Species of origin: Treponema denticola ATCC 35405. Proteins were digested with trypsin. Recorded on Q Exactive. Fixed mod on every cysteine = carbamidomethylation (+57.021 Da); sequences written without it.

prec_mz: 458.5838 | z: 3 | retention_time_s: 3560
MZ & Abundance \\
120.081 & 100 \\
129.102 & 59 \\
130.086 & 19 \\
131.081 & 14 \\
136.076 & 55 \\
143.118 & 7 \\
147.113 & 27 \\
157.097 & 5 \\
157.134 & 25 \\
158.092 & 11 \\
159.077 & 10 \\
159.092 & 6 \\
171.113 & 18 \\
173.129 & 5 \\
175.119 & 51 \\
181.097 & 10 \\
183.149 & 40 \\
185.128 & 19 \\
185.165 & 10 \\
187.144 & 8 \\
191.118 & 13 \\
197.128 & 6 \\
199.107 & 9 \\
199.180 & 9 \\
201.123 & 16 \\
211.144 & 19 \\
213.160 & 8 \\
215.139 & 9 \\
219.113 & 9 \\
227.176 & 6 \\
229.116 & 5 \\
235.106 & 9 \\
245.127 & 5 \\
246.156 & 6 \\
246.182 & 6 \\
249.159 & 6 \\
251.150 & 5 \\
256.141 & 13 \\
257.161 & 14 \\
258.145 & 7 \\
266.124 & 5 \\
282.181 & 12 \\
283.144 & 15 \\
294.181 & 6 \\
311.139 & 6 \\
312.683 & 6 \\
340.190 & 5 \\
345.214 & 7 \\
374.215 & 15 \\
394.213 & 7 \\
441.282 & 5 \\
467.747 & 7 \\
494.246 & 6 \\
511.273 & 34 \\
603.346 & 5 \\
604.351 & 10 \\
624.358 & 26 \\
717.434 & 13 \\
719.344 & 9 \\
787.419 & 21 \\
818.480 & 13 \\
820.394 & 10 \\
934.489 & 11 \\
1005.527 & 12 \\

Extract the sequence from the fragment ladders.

With m/z 458.5838 and charge 3+, the precursor has a neutral mass of 1372.730 Da.

y ladder, read from the C-terminal end, beginning with water plus a proton (19.018):
y1 175.119: +156.101 = R
y2 246.156: +71.037 = A
y3 374.215: +128.059 = Q
y4 511.273: +137.058 = H
y5 624.358: +113.085 = L/I
y6 787.419: +163.061 = Y
y7 934.489: +147.070 = F
y8 1005.527: +71.038 = A
Last y ion to MH+: 368.21 = a stretch that the mass alone does not identify

What the steps support is {368.21}AFYLHQAR; they leave the rest open. I and L are not distinguished.

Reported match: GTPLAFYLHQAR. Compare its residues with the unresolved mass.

Gap 368.21 -> GTPL (368.206)
The peptide's calculated mass is 1372.725 Da.

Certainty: 0.99
Interpreted peaks: imm F at 120.081; a2 at 131.081; imm Y at 136.076; int. LA-CO at 157.134; y1-NH3 at 158.092; b2 at 159.077; int. TP-CO at 171.113; y1 at 175.119; int. TP-H2O at 181.097; int. PL-CO at 183.149; int. LA at 185.128; int. AF-CO at 191.118; int. TP at 199.107; int. PL at 211.144; int. AF at 219.113; y2 at 246.156; int. LH at 251.150; y4^2 at 256.141; int. HQ at 266.124; int. PLA at 282.181; int. FY-CO at 283.144; int. FY at 311.139; y5^2 at 312.683; y3 at 374.215; y6^2 at 394.213; y7^2 at 467.747; y4-NH3 at 494.246; y4 at 511.273; y5 at 624.358; y6 at 787.419; y7 at 934.489; y8 at 1005.527